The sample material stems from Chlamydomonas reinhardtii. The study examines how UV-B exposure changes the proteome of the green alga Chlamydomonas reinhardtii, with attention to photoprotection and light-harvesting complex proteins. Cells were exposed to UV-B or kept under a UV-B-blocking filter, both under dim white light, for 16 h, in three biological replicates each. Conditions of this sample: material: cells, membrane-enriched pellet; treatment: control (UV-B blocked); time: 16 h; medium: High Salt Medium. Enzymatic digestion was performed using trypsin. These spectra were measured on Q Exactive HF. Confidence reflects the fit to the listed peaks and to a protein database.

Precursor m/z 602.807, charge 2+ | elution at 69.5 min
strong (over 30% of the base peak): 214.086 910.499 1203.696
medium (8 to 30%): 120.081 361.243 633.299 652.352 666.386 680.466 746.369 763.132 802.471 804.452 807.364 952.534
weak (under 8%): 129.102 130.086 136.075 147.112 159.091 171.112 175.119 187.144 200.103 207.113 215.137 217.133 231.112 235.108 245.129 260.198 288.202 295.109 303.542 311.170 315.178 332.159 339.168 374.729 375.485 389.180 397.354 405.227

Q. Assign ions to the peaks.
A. 147.112 -> y1, 260.198 -> y2, 361.243 -> y3, 666.386 -> y6, 910.499 -> y8, 295.109 -> b2, 129.102 -> y1-H2O, 130.086 -> y1-NH3, 231.112 -> b2-CH4SO, 332.159 -> internal PFS, 120.081 -> Imm-F

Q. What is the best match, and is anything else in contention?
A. FM[Oxidation]PFSFATLK
Est. probability: 0.99

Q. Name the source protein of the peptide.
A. V-type proton ATPase subunit a (CHLRE_09g402500v5, A8J1K0), residues 845 to 854.